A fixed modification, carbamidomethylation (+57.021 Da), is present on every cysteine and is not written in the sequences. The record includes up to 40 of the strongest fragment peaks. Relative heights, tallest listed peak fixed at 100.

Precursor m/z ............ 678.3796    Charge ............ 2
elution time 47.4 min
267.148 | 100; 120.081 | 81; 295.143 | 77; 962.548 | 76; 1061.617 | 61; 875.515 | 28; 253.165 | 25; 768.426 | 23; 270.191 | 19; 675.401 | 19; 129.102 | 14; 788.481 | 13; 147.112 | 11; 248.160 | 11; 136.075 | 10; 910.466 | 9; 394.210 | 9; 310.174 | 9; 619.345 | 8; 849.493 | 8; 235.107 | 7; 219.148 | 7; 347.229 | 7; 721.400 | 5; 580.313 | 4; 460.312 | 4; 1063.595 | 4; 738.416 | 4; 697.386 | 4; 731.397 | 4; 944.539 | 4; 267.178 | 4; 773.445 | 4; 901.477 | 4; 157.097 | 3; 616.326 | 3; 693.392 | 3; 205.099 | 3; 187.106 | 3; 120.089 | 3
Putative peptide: FFVSSINTLVTK
Confidence in the match: 0.99
Alternatives: nothing close
Modifications: none
Formula: C64H102N14O18
Theoretical neutral mass: 1354.7497 Da
Precursor error: -3.7 ppm
Intensity explained: 74%
Backbone bonds with an ion: 9 of 11
Source protein: Arfaptin-2 (ARFIP2, P53365)
Residues: 205-216
Peak assignments:
  120.081 F immonium
  129.102 y1-H2O
  147.112 y1
  187.106 VS internal
  248.160 y2
  267.148 a2
  295.143 b2
  347.229 y3
  394.210 b3
  460.312 y4
  675.401 y6
  788.481 y7
  875.515 y8
  944.539 y9-H2O
  962.548 y9
  1061.617 y10

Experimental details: The sample comes from Homo sapiens. For these spectra the fragmentation method was HCD.